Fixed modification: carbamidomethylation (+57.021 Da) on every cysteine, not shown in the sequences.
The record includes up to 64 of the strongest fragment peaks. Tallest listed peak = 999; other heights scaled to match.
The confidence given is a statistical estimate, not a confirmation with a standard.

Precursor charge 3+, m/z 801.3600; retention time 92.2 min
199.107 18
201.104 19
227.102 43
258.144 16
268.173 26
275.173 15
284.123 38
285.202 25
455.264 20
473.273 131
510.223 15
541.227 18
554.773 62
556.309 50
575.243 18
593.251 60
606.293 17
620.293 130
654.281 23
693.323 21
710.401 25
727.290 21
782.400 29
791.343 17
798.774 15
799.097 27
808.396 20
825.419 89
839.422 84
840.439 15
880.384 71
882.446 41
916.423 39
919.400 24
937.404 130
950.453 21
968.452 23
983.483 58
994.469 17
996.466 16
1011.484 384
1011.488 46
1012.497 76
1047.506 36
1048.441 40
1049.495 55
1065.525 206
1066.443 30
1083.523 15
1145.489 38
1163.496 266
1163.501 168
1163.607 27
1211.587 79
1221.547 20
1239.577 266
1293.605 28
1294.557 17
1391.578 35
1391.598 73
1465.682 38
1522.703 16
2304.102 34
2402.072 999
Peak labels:
199.107: int(PT)
227.102: int(EP)
258.144: y2-NH3
268.173: b2-NH3
275.173: y2
284.123: int(GEP)
285.202: b2
455.264: y4-H2O
473.273: y4
510.223: int(PEGPE)
541.227: int(PAQED)
554.773: b10²⁺
556.309: y5-H3PO4
620.293: b11²⁺
654.281: y5
710.401: b6
782.400: y7-H3PO4
808.396: b7-NH3
825.419: b7
839.422: y8-H3PO4
880.384: y7
882.446: b8
916.423: b17-H3PO4²⁺
919.400: y8-H2O
937.404: y8
968.452: y9-H3PO4
994.469: b9-NH3
1011.484: b9
1048.441: y9-H2O
1065.525: y10-H3PO4
1066.443: y9
1145.489: y10-H2O
1163.496: y10
1211.587: a11
1221.547: b11-H2O
1239.577: b11
1293.605: y12-H3PO4
1294.557: y11
1391.598: y12
1465.682: b13
1522.703: b14
2402.072: precursor
Peptide call: KRPAQEDGEPMPEGPET(ph)PTQK
Assignment confidence: 99%
Modified residues: phosphorylation on T17
Formula: C97H157N28O39PS
Calculated mass: 2401.0621 Da
Precursor mass error: -1.6 ppm
Share of listed intensity explained: 82%
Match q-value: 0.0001
Neutral mass: 2401.058 Da
Order taken from the database: K1-R2, P3-E6, P15-E16, P18-T19, Q20-K21

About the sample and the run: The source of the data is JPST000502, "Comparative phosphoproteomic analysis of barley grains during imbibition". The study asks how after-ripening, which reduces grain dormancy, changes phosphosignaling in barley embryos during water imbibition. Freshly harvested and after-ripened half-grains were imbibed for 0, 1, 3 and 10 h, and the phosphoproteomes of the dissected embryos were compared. Sample details: organism: Hordeum vulgare; strain: Golden Promise; material: embryo; extract: phosphopeptide enrichment (HAMMOC, titania). The digest was prepared with trypsin. Source instrument: TripleTOF 5600.